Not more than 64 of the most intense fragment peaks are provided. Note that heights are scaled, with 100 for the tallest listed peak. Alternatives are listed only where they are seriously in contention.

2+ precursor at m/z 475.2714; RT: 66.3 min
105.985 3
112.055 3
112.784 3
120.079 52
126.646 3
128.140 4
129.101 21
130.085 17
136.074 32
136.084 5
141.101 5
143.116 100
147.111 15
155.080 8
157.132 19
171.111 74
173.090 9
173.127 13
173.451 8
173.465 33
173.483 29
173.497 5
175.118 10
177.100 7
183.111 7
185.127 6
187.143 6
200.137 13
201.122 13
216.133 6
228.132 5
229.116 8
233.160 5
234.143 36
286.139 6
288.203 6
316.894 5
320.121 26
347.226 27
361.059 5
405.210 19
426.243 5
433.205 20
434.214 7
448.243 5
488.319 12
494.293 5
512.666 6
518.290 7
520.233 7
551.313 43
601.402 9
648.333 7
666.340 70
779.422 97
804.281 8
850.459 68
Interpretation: VALN(deam)GFLSK
Confidence in the match: near certain, 99%
Formula: C44H72N10O13
Calculated mass: 948.5280 Da
Share of listed intensity explained: 74%
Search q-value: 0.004
Residues the ladder does not order: none
Explained peaks:
120.079,imm(F)
129.101,y1-18
130.085,y1-17
143.116,a2
147.111,y1
157.132,internal AL-28
171.111,b2
173.127,internal LS-28
183.111,internal LS-18
185.127,internal AL
201.122,internal LS
216.133,y2-18
229.116,internal LN(deam)
234.143,y2
286.139,internal LN(deam)G
320.121,internal N(deam)GF
347.226,y3
405.210,internal GFLS
433.205,internal LN(deam)GF
494.293,y4
551.313,y5
648.333,y6-18
666.340,y6
779.422,y7
850.459,y8

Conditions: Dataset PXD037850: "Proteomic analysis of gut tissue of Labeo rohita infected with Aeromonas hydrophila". The sample was taken from Labeo rohita. Enzyme used for proteolysis: trypsin. Instrument used: Orbitrap Fusion. Fragmentation used: HCD.